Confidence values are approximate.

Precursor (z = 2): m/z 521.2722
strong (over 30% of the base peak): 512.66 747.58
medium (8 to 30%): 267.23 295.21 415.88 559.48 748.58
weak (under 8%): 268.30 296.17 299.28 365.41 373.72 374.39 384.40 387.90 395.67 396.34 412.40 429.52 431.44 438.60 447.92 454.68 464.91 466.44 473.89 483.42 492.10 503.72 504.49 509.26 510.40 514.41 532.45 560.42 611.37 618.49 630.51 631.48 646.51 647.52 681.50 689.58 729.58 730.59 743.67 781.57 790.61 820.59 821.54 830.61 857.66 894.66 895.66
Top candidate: FFTNTGGLGK 99%
Chemical formula: C48H72N12O14
Calculated mass: 1040.5291 Da
Precursor error: +0.7 ppm
Stretches of unproven order: G6-K10
Matched peaks: {"267.23": "a2", "295.21": "b2", "396.34": "b3", "431.44": "y5", "510.40": "b4", "512.66": "p-H2O²⁺", "532.45": "y6", "646.51": "y7", "647.52": "y7 iso1", "729.58": "y8-H2O", "747.58": "y8", "748.58": "y8 iso1", "894.66": "y9"}

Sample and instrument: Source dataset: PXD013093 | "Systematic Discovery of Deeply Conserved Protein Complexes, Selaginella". Species: Selaginella moellendorffii. Digestion: trypsin. MS/MS acquired on Orbitrap Fusion Lumos. Low-resolution MS/MS; allow 0.5 m/z on fragment masses.